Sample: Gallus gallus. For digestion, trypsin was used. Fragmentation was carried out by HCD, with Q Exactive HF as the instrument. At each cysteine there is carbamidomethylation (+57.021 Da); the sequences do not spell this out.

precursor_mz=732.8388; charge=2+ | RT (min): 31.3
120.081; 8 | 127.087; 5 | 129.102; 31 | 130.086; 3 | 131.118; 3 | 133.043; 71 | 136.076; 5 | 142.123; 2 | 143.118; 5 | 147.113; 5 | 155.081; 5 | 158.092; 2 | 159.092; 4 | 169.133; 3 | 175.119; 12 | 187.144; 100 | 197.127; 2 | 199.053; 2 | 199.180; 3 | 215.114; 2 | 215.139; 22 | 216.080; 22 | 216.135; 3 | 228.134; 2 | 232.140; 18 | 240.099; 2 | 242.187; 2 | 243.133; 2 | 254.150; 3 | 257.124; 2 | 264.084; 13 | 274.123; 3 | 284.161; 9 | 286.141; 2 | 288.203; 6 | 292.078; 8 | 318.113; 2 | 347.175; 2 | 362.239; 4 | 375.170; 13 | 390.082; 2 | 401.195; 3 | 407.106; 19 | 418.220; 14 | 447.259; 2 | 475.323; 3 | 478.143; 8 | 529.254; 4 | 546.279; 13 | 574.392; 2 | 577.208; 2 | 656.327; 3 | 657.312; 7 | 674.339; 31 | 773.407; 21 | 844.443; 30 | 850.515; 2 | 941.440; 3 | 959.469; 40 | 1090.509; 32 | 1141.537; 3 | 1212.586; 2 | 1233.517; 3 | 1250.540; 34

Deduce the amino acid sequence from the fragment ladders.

The neutral mass of the precursor (m/z 732.8388, 2+) is 1463.663 Da.

y series, read from the C-terminus, starting from water plus a proton (19.018):
y1 175.119: +156.101 = R
y2 232.140: +57.021 = G
y3 418.220: +186.080 = W
y4 546.279: +128.059 = Q
y5 674.339: +128.060 = Q
y6 773.407: +99.068 = V
y7 844.443: +71.036 = A
y8 959.469: +115.026 = D
y9 1090.509: +131.040 = M
y10 1250.540: +160.031 = C(+57.02)
Beyond the last y ion, up to the whole peptide (MH+): 214.13 = a gap that fits L/I + T (order open)

The b series goes from the N-terminus, and its starting value is a proton (1.007):
b2 215.139: +214.132 = a gap that fits L/I + T (order open)
b3 375.170: +160.031 = C(+57.02)

Putting the steps together: (214.132 Da)CMDAVQQWGR. This is not a full sequence.

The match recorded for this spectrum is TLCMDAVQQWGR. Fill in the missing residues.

214.132 = TL (calculated 214.132)
The whole peptide comes to 1463.665 Da, against 1463.663 measured.

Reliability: 99%
Explained peaks: C(cam) immonium at 133.043; y1-17 at 158.092; W immonium at 159.092; y1 at 175.119; a2 at 187.144; b2-18 at 197.127; y2-17 at 215.114; b2 at 215.139; int VQ at 228.134; y2 at 232.140; int QQ at 257.124; int CM-28 at 264.084; int LC at 274.123; int DAV at 286.141; int CM at 292.078; int MDA at 318.113; a3 at 347.175; b3 at 375.170; y3-17 at 401.195; int CMD at 407.106; y3 at 418.220; int CMDA at 478.143; y4-17 at 529.254; y4 at 546.279; y5-17 at 657.312; y5 at 674.339; y6 at 773.407; y7 at 844.443; y8 at 959.469; y9 at 1090.509; y10 at 1250.540